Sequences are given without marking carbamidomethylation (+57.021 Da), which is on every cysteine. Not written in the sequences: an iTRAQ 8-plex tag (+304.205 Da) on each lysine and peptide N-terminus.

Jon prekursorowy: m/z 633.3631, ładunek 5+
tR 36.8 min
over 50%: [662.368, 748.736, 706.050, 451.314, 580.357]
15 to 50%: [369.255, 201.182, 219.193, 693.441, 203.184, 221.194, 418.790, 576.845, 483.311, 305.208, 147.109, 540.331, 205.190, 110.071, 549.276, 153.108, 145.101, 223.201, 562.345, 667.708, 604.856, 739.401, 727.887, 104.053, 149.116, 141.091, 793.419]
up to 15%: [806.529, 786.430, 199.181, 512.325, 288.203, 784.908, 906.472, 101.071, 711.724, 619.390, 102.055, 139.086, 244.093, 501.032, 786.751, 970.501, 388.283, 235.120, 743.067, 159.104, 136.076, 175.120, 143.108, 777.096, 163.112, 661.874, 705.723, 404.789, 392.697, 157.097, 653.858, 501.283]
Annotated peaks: y1 +K at 451.314, y2 +E at 580.357, y3 +L at 693.441, y4 +L at 806.529, b1^2 +K at 369.255, b2^2 +V at 418.790, b3^2 +E at 483.311, b4^2 +N at 540.331, b5^2 +E at 604.856, b6^2 +D at 662.368, b7^2 +M at 727.887, b8^2 +N at 784.908, b9^3 +K at 667.708, b10^3 +D at 706.050, b11^3 +Q at 748.736, b12^3 +I at 786.430, y2-H2O at 562.345, b6-NH3^2 at 653.858, int EN at 244.093, Q immonium at 101.071, E immonium at 102.055, M immonium at 104.053, whole tag at 305.208
Proposed peptide: KVENEDMNKDQILLEK (0.99)
Modified residues: only the fixed ones; Molecular formula: C110[13C]28H236N34[15N]4O42S; Matched intensity: 53%; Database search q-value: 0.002; Neutral mass: 3161.779 Da; Residues the ladder does not order: none

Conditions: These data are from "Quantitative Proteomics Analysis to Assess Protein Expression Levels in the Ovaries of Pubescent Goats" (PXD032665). The sample was taken from Capra hircus. Proteins were cut into peptides with trypsin. Source instrument: Q Exactive HF.